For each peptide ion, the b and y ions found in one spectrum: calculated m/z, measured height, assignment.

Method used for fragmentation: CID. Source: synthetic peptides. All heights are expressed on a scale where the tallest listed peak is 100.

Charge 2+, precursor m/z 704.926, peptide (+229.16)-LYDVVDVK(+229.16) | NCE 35
343.254 12 "b1"
376.276 15 "y1"
475.344 100 "y2"
506.318 8 "b2"
590.371 15 "y3"
621.345 69 "b3"
689.440 13 "y4"
720.413 11 "b4"
788.508 44 "y5"
819.481 11 "b5"
903.535 11 "y6"
934.508 73 "b6"
1033.577 7 "b7"
1066.598 17 "y7"

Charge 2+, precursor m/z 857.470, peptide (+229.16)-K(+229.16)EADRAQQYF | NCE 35
329.150 1 "y2"
499.738 2 "y8++"
529.822 11 "b5++"
565.340 5 "b6++"
585.267 2 "y4"
587.428 16 "b1"
629.369 21 "b7++"
693.399 49 "b8++"
716.471 21 "b2"
774.930 44 "b9++"
787.508 5 "b3"
812.405 100 "y6"
902.535 99 "b4"
927.432 5 "y7"
998.469 25 "y8"
1058.636 3 "b5"
1127.512 15 "y9"
1129.673 3 "b6"
1257.732 5 "b7"
1385.790 2 "b8"

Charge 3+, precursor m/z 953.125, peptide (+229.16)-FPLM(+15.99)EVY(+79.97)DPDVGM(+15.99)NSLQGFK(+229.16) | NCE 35
290.686 1 "y3++"
354.716 2 "y4++"
376.276 79 "y1"
377.239 27 "b1"
411.258 5 "y5++"
454.774 2 "y6++"
474.291 13 "b2"
511.795 2 "y7++"
523.344 23 "y2"
580.366 65 "y3"
585.313 8 "y8++"
587.375 15 "b3"
613.824 33 "y9++"
663.358 36 "y10++"
708.424 58 "y4"
720.871 15 "y11++"
734.411 23 "b4"
769.398 94 "y12++"
821.508 53 "y5"
826.911 51 "y13++"
863.453 33 "b5"
908.540 100 "y6"
962.522 23 "b6"
997.960 28 "y15++"
1022.583 22 "y7"
1062.482 24 "y16++"
1135.999 14 "y17++"
1169.619 11 "y8"
1192.541 10 "y18++"
1205.552 40 "b7"
1226.640 37 "y9"
1241.068 18 "y19++"
1320.578 61 "b8"
1325.708 14 "y10"
1417.631 8 "b9"
1440.735 3 "y11"
1532.658 29 "b10"
1631.727 48 "b11"
1652.815 1 "y13"
1688.748 3 "b12"
1835.783 2 "b13"

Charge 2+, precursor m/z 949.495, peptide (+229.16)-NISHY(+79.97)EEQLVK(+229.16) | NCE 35
344.213 39 "b1"
376.276 100 "y1"
457.297 60 "b2"
475.344 48 "y2"
527.234 4 "b6++"
544.329 36 "b3"
588.428 27 "y3"
591.755 6 "b7++"
609.304 6 "y7++"
655.784 24 "b8++"
677.834 18 "y8++"
681.388 38 "b4"
712.326 7 "b9++"
716.487 44 "y4"
721.350 4 "y9++"
761.861 7 "b10++"
777.892 10 "y10++"
845.529 34 "y5"
924.418 26 "b5"
974.572 20 "y6"
1053.460 25 "b6"
1182.503 37 "b7"
1217.602 34 "y7"
1310.562 28 "b8"
1354.661 36 "y8"
1423.646 53 "b9"
1441.693 81 "y9"
1522.714 87 "b10"
1554.777 11 "y10"

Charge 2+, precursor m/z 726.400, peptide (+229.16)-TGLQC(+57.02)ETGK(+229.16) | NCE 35
331.218 18 "b1"
332.197 4 "y4++"
376.276 24 "y1"
388.239 23 "b2"
433.297 27 "y2"
476.242 1 "y6++"
501.323 38 "b3"
532.784 3 "y7++"
534.345 61 "y3"
561.295 3 "y8++"
629.382 45 "b4"
663.387 100 "y4"
789.413 16 "b5"
823.418 52 "y5"
918.455 43 "b6"
951.477 28 "y6"
1019.503 17 "b7"
1064.561 9 "y7"
1076.524 10 "b8"
1121.582 40 "y8"

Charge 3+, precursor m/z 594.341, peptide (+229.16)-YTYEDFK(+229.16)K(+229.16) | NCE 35
367.270 2 "y2++"
376.276 6 "y1"
393.234 4 "b1"
440.805 100 "y3++"
494.281 3 "b2"
498.318 10 "y4++"
562.839 4 "y5++"
644.371 6 "y6++"
657.345 1 "b3"
694.895 18 "y7++"
703.374 6 "b7++"
733.534 2 "y2"
786.387 4 "b4"
880.602 1 "y3"
901.414 40 "b5"

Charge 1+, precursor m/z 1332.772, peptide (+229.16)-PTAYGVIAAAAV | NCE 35
428.271 3 "b2"
499.308 6 "b3"
662.371 14 "b4"
719.393 24 "b5"
818.461 57 "b6"
931.545 59 "b7"
1002.582 63 "b8"
1073.619 79 "b9"
1144.656 100 "b10"
1215.693 75 "b11"

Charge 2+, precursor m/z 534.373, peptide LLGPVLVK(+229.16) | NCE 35
227.175 5 "b2"
284.197 3 "b3"
344.252 2 "y4++"
376.276 93 "y1"
381.250 2 "b4"
392.778 37 "y5++"
421.289 100 "y6++"
475.344 87 "y2"
477.831 16 "y7++"
480.318 22 "b5"
588.428 44 "y3"
593.402 42 "b6"
687.497 5 "y4"
692.471 33 "b7"
784.549 4 "y5"
841.571 16 "y6"

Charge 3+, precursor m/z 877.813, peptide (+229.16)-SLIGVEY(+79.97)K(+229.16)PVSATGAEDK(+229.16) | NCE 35
317.202 16 "b1"
376.276 66 "y1"
430.286 38 "b2"
491.303 16 "y2"
543.370 48 "b3"
553.798 1 "y9++"
600.392 21 "b4"
602.325 7 "y10++"
620.345 14 "y3"
691.382 13 "y4"
699.460 21 "b5"
714.899 51 "b8++"
748.404 37 "y5"
763.425 5 "b9++"
780.953 17 "y11++"
812.959 56 "b10++"
828.503 33 "b6"
849.452 45 "y6"
856.475 29 "b11++"
891.994 7 "b12++"
902.468 36 "y12++"
920.489 27 "y7"
942.518 6 "b13++"
966.990 9 "y13++"
971.029 6 "b14++"
1006.547 15 "b15++"
1007.521 78 "y8"
1016.524 17 "y14++"
1045.035 92 "y15++"
1071.068 17 "b16++"
1071.532 25 "b7"
1101.577 36 "y16++"
1106.589 7 "y9"
1128.582 100 "b17++"
1158.119 17 "y17++"
1203.642 66 "y10"
1428.790 6 "b8"
1624.912 2 "b10"

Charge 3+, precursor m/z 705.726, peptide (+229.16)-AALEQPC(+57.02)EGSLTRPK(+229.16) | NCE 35
301.207 13 "b1"
315.218 1 "y3++"
365.742 2 "y4++"
372.244 18 "b2"
376.276 6 "y1"
422.284 2 "y5++"
465.800 2 "y6++"
473.328 48 "y2"
485.328 22 "b3"
494.311 64 "y7++"
558.832 6 "y8++"
614.371 45 "b4"
629.430 3 "y3"
638.848 2 "y9++"
687.374 76 "y10++"
730.477 5 "y4"
742.430 100 "b5"
751.403 19 "y11++"
815.925 15 "y12++"
821.925 24 "b13++"
843.561 3 "y5"
870.451 3 "b14++"
872.467 26 "y13++"
907.985 23 "y14++"
930.593 3 "y6"
987.615 11 "y7"
999.513 4 "b7"
1116.657 5 "y8"
1128.556 19 "b8"
1185.577 2 "b9"
1272.609 3 "b10"
1276.688 3 "y9"
1373.741 15 "y10"
1385.693 1 "b11"
1486.741 1 "b12"
1501.799 1 "y11"

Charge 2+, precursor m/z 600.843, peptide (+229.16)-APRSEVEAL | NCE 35
203.139 2 "y2"
301.207 9 "b1"
321.200 2 "b4++"
385.722 22 "b5++"
435.256 8 "b6++"
499.777 100 "b7++"
535.296 48 "b8++"
554.361 2 "b3"
770.436 4 "b5"
869.504 5 "b6"
900.479 25 "y8"
998.547 10 "b7"
1069.584 4 "b8"

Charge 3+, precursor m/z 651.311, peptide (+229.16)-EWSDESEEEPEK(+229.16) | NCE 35
301.689 50 "y3++"
359.213 4 "b1"
366.210 5 "y4++"
376.276 28 "y1"
430.732 5 "y5++"
495.253 2 "y6++"
505.318 21 "y2"
538.769 8 "y7++"
545.292 6 "b2"
602.371 100 "y3"
603.290 30 "y8++"
632.324 28 "b3"
660.804 2 "y9++"
704.320 2 "y10++"
731.414 12 "y4"
747.351 9 "b4"
797.359 4 "y11++"
860.456 4 "y5"
876.394 18 "b5"
963.426 8 "b6"
1092.468 15 "b7"
1221.511 5 "b8"
1350.553 17 "b9"